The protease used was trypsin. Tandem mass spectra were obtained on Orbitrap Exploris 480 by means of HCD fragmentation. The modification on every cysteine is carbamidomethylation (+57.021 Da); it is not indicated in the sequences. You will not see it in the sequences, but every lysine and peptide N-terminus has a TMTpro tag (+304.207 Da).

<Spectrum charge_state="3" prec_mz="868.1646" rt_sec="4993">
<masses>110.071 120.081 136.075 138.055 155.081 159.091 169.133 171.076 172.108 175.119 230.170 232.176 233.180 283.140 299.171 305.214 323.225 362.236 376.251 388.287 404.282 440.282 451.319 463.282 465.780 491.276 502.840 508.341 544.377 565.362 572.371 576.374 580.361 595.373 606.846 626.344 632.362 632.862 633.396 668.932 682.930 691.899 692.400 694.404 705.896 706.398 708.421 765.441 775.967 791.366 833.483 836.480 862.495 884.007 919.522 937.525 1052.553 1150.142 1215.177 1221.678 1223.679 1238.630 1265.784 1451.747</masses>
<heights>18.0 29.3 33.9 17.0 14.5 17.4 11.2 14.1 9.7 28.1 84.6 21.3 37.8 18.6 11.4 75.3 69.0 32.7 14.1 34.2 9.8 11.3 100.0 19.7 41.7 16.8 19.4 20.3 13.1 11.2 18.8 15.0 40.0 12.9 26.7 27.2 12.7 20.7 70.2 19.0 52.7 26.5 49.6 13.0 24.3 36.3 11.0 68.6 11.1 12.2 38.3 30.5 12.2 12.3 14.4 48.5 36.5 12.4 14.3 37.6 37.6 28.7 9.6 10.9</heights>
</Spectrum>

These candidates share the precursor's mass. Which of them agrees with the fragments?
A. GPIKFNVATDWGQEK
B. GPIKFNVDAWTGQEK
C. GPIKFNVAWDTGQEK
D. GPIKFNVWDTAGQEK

Option D. The matched b and y ions number 14 for A, 16 for B, 14 for C and 20 for D.

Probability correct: 99%
Matched peaks: 120.081 [F immonium], 159.091 [W immonium], 305.214 [tag ion], 362.236 [b1], 451.319 [y1], 502.840 [b4^2+], 544.377 [a3], 572.371 [b3], 576.374 [b5^2+], 580.361 [y2], 633.396 [b6^2+], 682.930 [b7^2+], 708.421 [y3], 765.441 [y4], 775.967 [b8^2+], 833.483 [b9^2+], 836.480 [y5], 862.495 [precursor-NH3^3+], 884.007 [b10^2+], 919.522 [b11^2+], 937.525 [y6], 1052.553 [y7], 1238.630 [y8], 1265.784 [b6], 1451.747 [y10]